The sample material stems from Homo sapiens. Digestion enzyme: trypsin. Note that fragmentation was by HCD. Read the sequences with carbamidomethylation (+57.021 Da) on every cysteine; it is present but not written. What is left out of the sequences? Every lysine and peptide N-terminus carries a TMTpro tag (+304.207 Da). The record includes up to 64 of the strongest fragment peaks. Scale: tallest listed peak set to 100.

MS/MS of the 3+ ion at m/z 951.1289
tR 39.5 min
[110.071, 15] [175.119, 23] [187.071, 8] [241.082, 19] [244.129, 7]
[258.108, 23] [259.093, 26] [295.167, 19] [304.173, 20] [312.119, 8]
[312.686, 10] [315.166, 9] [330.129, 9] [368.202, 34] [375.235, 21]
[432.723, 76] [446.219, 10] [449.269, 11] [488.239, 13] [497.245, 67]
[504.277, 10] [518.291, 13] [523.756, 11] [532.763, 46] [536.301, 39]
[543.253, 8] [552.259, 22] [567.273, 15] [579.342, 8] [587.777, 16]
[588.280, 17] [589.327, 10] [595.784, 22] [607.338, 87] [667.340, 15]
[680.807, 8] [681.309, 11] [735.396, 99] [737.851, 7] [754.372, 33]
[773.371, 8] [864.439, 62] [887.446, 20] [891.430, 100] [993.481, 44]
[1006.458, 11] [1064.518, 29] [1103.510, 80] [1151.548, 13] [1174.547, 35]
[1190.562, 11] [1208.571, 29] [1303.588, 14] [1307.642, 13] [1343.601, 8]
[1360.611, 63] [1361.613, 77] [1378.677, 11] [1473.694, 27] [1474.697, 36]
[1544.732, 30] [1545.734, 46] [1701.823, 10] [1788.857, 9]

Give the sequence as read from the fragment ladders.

Converting the precursor at m/z 951.1289 (3+) to neutral mass gives 2850.365 Da.

y ions: C-terminus first, starting mass water plus a proton (19.018):
y1 175.119: +156.101 = R
y3 375.235: +200.116 = a gap consistent with L/I + S, or T + V
y4 504.277: +129.042 = E
y5 667.340: +163.063 = Y
y6 754.372: +87.032 = S
y7 891.430: +137.058 = H
y8 1006.458: +115.028 = D
y9 1103.510: +97.052 = P
y10 1174.547: +71.037 = A
y11 1303.588: +129.041 = E
y12 1360.611: +57.023 = G
y13 1473.694: +113.083 = L/I
y14 1544.732: +71.038 = A
Whole peptide (MH+) minus the last y ion: 1306.64 = a gap, not read here

The b series is read from the N-terminus and starts from a proton (1.007):
b2 449.269: +448.262 = a gap consistent with G + S, after taking off the terminal +304.21
b3 536.301: +87.032 = S
b4 607.338: +71.037 = A
b5 735.396: +128.058 = Q
b6 864.439: +129.043 = E
b7 993.481: +129.042 = E
b8 1064.518: +71.037 = A
b9 1151.548: +87.030 = S
b10 1208.571: +57.023 = G
b11 1307.642: +99.071 = V
b12 1378.677: +71.035 = A

So far the sequence reads [448.262 Da]SAQEEASGVALGEAPDHSYE[200.116 Da]R, with masses in place of the unread parts. Each L may be isoleucine.

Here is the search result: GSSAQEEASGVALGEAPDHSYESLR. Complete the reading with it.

448.262 = [TMTpro]-GS (calculated 448.261)
200.116 = SL (calculated 200.116)
Its calculated mass is 2850.359 Da, and the precursor gives 2850.365.

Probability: 0.99
Explained peaks:
y1: 175.119
y3: 375.235
y4: 504.277
y5: 667.340
y6: 754.372
y7: 891.430
y7++: 446.219
y8: 1006.458
y9: 1103.510
y9++: 552.259
y10: 1174.547
y10++: 587.777
y11: 1303.588
y12: 1360.611
y12++: 680.807
y13: 1473.694
y14: 1544.732
b2: 449.269
b3: 536.301
b4: 607.338
b5: 735.396
b6: 864.439
b7: 993.481
b8: 1064.518
b9: 1151.548
b10: 1208.571
b11: 1307.642
b12: 1378.677
y4-NH3++: 244.129
y9-H2O++: 543.253
b3-H2O: 518.291
b4-H2O: 589.327
b10-H2O: 1190.562
a4: 579.342
internal GE: 187.071
internal EE-H2O: 241.082
internal QE: 258.108
internal EE: 259.093
internal EEA-H2O: 312.119
internal ASGV: 315.166
internal EEA: 330.129
H immonium: 110.071
y10++ isotope: 588.280
y12++ isotope: 681.309
y12 isotope: 1361.613
y13 isotope: 1474.697
y14 isotope: 1545.734